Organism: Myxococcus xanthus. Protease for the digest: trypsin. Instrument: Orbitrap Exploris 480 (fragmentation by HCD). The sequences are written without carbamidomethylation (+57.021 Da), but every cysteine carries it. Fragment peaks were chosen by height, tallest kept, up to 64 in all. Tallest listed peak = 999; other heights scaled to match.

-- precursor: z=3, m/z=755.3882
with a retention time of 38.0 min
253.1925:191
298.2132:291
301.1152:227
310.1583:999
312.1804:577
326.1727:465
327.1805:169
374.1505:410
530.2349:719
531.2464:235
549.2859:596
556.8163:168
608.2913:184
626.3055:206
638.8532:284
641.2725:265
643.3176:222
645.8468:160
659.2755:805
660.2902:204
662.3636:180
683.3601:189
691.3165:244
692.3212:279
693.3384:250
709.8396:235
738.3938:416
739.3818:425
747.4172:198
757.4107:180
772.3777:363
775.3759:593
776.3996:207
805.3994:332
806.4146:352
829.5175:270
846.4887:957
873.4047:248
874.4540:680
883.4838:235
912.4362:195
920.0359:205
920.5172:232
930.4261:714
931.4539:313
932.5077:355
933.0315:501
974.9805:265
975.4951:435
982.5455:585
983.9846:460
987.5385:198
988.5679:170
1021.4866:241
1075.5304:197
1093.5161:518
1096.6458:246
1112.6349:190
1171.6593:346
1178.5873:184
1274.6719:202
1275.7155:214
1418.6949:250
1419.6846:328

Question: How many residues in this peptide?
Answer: Peptide length = 19 residues.

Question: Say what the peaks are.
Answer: y3 = 374.1505; y5 = 530.2349; y6 = 659.2755; y7 = 772.3777; y8 = 873.4047; y9 = 930.4261; y10 = 1093.5161; y13++ = 709.8396; y16++ = 983.9846; b3 = 298.2132; b6 = 846.4887; b9 = 1171.6593; y6-H2O = 641.2725; y9-H2O = 912.4362; y16-H2O++ = 974.9805; b12-NH3++ = 738.3938; internal PEV = 326.1727; internal PPK(bio) = 549.2859; internal PPK(bio)PEV = 874.4540

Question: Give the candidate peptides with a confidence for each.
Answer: IALPPK(bio)PEVYGTIEGVMSH - high, 90%

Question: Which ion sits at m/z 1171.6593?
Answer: Ion: b9. m/z: 1171.6593. Corresponds to the first 9 residues (IALPPKPEV), charge 1+.

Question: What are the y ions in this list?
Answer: y3, y5, y6, y7, y8, y9, y10, y13 and y16.